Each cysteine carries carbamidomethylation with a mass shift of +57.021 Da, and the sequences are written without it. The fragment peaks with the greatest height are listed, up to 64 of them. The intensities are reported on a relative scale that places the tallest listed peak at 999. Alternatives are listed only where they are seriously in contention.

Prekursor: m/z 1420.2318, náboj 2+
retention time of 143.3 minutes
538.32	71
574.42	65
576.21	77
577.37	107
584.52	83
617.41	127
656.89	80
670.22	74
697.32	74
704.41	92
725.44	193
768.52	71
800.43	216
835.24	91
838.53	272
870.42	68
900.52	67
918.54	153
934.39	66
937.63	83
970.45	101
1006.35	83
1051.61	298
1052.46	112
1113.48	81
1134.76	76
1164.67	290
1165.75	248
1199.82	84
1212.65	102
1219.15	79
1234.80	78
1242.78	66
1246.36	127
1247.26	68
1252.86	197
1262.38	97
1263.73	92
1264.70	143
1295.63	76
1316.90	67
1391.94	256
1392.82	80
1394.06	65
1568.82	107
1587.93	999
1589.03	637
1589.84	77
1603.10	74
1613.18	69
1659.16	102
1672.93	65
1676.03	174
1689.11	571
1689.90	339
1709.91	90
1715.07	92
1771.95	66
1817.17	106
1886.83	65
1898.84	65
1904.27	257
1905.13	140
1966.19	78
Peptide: LAYLDSTATSQTPVQVLNVLEDYYK[+8.0142]
Match probability: 0.99
Lower-ranked matches: none
Formula: C122[13C]6H199N27[15N]2O43; Calculated monoisotopic mass: 2838.4419 Da; Share of listed intensity explained: 58%; Backbone bonds with an ion: 11 of 24; Source protein: Probable cysteine desulfurase (sufS, A0A0H3K6Y0); Protein's organism: Staphylococcus aureus; Precursor neutral mass: 2838.449 Da; Order taken from the database: L1-T9, P13-V14, E21-K25
Annotation: y5 (725.44) | y6 (838.53) | y7 (937.63) | y8 (1051.61) | y9 (1164.67) | y10 (1263.73) | y11 (1391.94) | y13 (1587.93) | y14 (1689.11) | y15 (1817.17) | y16 (1904.27) | b12 (1252.86) | b16 (1676.03) | b9-18 (918.54) | b11-17 (1134.76) | b12-18 (1234.80) | b17-17 (1771.95) | y8+i (1052.46) | y9+i (1165.75) | y11+i (1392.82) | y13+i (1589.03) | y16+i (1905.13)

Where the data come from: Biological source: Staphylococcus aureus subsp. aureus str. Newman. Digestion of the proteins employed trypsin. Fragmentation by CID. Low-resolution MS/MS; allow 0.5 m/z on fragment masses.